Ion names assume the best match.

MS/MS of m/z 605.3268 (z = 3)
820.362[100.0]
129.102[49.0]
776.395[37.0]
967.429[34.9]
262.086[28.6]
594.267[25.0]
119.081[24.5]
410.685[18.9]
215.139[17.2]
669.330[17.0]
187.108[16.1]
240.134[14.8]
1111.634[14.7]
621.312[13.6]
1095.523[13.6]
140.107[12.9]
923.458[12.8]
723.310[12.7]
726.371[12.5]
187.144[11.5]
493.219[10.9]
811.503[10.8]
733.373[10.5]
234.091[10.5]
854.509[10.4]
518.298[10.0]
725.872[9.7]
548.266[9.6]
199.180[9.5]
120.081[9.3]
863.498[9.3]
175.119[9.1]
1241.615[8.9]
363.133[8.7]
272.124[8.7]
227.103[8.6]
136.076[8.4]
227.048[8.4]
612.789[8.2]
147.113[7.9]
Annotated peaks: nothing assigned
Sequence: unknown

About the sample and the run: The study's record names Escherichia coli and Homo sapiens. Experimental condition: strain: A549; material: cells; treatment: 4% formaldehyde fixation; dose: 1 mM labeling reagent; time: 30 min labeling; medium: Ham's F-12K with 10% FBS. The peptides come from proteins digested with trypsin. Mass spectrometer: Orbitrap Eclipse. Fragmentation method: HCD.